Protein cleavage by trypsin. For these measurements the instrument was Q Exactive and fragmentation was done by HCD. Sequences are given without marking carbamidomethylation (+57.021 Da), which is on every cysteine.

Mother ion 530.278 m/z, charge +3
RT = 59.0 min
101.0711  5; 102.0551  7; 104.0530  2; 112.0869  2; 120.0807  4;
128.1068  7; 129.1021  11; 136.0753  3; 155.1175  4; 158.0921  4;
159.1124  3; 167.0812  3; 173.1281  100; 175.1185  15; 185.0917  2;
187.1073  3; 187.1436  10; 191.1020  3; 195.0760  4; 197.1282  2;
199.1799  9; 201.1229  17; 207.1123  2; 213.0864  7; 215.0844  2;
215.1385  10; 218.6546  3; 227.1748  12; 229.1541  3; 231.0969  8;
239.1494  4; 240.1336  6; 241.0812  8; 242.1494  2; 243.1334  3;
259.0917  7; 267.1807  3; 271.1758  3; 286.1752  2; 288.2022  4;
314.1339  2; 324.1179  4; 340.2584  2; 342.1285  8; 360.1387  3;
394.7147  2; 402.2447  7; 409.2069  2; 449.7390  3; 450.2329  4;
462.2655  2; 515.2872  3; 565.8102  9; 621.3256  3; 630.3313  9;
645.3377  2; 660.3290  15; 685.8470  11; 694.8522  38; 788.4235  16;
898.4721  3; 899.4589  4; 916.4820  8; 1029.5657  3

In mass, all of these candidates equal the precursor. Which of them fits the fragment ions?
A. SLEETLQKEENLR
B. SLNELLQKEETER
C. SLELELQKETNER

Select A (SLEETLQKEENLR). Count the b and y ions that match: 13 for A, 3 for B and 4 for C.

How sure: 99%
Peak assignments:
imm Q 101.07
imm E 102.06
imm R-NH3 112.09
y1-NH3 158.09
a2 173.13
y1 175.12
int(TL-CO) 187.14
int(TL-H2O) 197.13
b2 201.12
int(ET-H2O) 213.09
int(TL) 215.14
int(ET) 231.10
int(EE-H2O) 241.08
int(LQ) 242.15
int(LE) 243.13
int(EE) 259.09
y2-NH3 271.18
y2 288.20
int(EET-H2O) 342.13
int(EET) 360.14
y6^2+ 394.71
y3 402.24
y7-H2O^2+ 449.74
y7-NH3^2+ 450.23
y8^2+ 515.29
y9^2+ 565.81
y10-H2O^2+ 621.33
y10^2+ 630.33
y5 660.33
y11-H2O^2+ 685.85
y11^2+ 694.85
y6 788.42
y7-H2O 898.47
y7-NH3 899.46
y7 916.48
y8 1029.57